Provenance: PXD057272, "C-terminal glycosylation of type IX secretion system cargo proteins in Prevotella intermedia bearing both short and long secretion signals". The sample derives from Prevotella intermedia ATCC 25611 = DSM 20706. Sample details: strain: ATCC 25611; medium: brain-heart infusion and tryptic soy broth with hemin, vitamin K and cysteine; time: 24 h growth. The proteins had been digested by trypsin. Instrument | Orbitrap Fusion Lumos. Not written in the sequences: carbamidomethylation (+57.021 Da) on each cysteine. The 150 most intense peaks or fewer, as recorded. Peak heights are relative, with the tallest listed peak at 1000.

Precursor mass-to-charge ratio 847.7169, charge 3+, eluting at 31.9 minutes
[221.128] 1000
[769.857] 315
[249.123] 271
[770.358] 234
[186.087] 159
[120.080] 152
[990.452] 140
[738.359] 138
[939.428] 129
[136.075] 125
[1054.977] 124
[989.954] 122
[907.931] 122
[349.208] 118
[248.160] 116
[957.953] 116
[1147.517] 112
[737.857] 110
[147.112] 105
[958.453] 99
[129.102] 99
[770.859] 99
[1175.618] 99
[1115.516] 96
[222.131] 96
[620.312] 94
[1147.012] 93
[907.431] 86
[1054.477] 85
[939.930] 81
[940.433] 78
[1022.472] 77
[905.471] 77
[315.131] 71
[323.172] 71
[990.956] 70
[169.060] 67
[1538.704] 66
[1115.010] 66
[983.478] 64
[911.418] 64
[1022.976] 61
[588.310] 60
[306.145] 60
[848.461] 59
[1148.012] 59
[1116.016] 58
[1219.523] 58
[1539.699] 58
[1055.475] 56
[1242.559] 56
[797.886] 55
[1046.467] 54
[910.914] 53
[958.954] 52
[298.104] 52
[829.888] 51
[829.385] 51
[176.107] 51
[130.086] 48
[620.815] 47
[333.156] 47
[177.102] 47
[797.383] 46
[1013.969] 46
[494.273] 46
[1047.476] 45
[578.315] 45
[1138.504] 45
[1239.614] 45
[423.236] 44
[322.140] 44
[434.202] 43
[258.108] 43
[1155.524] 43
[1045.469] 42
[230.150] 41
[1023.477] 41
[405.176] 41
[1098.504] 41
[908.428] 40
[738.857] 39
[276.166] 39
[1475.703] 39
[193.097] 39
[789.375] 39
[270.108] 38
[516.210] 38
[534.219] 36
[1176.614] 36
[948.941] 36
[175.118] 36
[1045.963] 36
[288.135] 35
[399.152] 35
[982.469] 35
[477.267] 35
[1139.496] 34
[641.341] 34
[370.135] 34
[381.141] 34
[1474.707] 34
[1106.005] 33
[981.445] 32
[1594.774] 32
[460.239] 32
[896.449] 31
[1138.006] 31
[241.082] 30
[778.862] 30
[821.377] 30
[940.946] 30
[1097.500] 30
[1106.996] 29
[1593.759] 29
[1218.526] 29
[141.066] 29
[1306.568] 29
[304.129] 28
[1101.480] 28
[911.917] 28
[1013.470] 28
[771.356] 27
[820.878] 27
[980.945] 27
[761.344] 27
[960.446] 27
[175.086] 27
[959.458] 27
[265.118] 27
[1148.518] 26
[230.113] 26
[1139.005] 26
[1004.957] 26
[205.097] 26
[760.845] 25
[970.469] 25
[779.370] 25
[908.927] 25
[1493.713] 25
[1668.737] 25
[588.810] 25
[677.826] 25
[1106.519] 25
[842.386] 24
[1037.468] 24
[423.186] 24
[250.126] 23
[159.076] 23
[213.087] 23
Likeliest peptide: TFGQETGYTW[Oxidation]DNRPM[Oxidation]FTQTTK, probability 0.70
Precursor neutral mass: 2540.129 Da
Ion assignments: 120.080 is imm(F), 129.102 is y(1)-H2O+, 130.086 is y(1)-NH3+, 136.075 is imm(Y), 141.066 is TG-H2O internal, 147.112 is y(1)+, 159.076 is TG internal, 177.102 is FG-CO internal, 186.087 is GQ internal, 205.097 is FG internal, 221.128 is a(2)+, 222.131 is a(2)+ iso1, 230.113 is TQ internal, 230.150 is y(2)-H2O+, 248.160 is y(2)+, 249.123 is b(2)+, 250.126 is b(2)+ iso1, 258.108 is QE internal, 265.118 is YT internal, 288.135 is b(3)-H2O+, 304.129 is TW[Oxidation] internal, 306.145 is b(3)+, 315.131 is GQE internal, 322.140 is TGY internal, 333.156 is FGQ internal, 349.208 is y(3)+, 423.186 is TGYT internal, 434.202 is b(4)+, 460.239 is y(4)-NH3+, 477.267 is y(4)+, 578.315 is y(5)+, 588.310 is y(10)-CH4SO++, 588.810 is y(10)-CH4SO++ iso1, 620.312 is y(10)++, 620.815 is y(10)++ iso1, 677.826 is y(11)++, 769.857 is y(12)-H2O++, 770.358 is y(12)-H2O++ iso1, 770.859 is y(12)-H2O++ iso2, 771.356 is y(12)-H2O++ iso3, 778.862 is y(12)++, 779.370 is y(12)++ iso1, 797.383 is y(13)-CH4SO++, 797.886 is y(13)-CH4SO++ iso1, 820.878 is y(13)-NH3++, 821.377 is y(13)-NH3++ iso1, 829.385 is y(13)++, 829.888 is y(13)++ iso1, 905.471 is y(8)-CH4SO+, 907.431 is y(15)-CH4SO++, 907.931 is y(15)-CH4SO++ iso1, 908.428 is y(15)-CH4SO++ iso2, 908.927 is y(15)-CH4SO++ iso3, 910.914 is y(14)++, 911.418 is y(14)++ iso1, 911.917 is y(14)++ iso2, 939.428 is y(15)++, 939.930 is y(15)++ iso1, 940.433 is y(15)++ iso2, 957.953 is y(16)-CH4SO++, 958.453 is y(16)-CH4SO++ iso1, 958.954 is y(16)-CH4SO++ iso2, 959.458 is y(16)-CH4SO++ iso3, 980.945 is y(16)-H2O++, 981.445 is y(16)-H2O++ iso1, 989.954 is y(16)++, 990.452 is y(16)++ iso1, 990.956 is y(16)++ iso2, 1022.472 is y(17)-CH4SO++, 1022.976 is y(17)-CH4SO++ iso1, 1023.477 is y(17)-CH4SO++ iso2, 1045.469 is y(17)-H2O++, 1045.963 is y(17)-H2O++ iso1, 1046.467 is y(17)-H2O++ iso2, 1054.477 is y(17)++, 1054.977 is y(17)++ iso1, 1055.475 is y(17)++ iso2, 1115.010 is y(19)-CH4SO++, 1115.516 is y(19)-CH4SO++ iso1, 1116.016 is y(19)-CH4SO++ iso2, 1138.006 is y(19)-H2O++, 1138.504 is y(19)-H2O++ iso1, 1139.005 is y(19)-H2O++ iso2, 1147.012 is y(19)++, 1147.517 is y(19)++ iso1, 1148.012 is y(19)++ iso2, 1148.518 is y(19)++ iso3, 1175.618 is y(10)-CH4SO+, 1176.614 is y(10)-CH4SO+ iso1, 1239.614 is y(10)+, 1538.704 is y(12)-H2O+, 1539.699 is y(12)-H2O+ iso1, 1593.759 is y(13)-CH4SO+, 1594.774 is y(13)-CH4SO+ iso1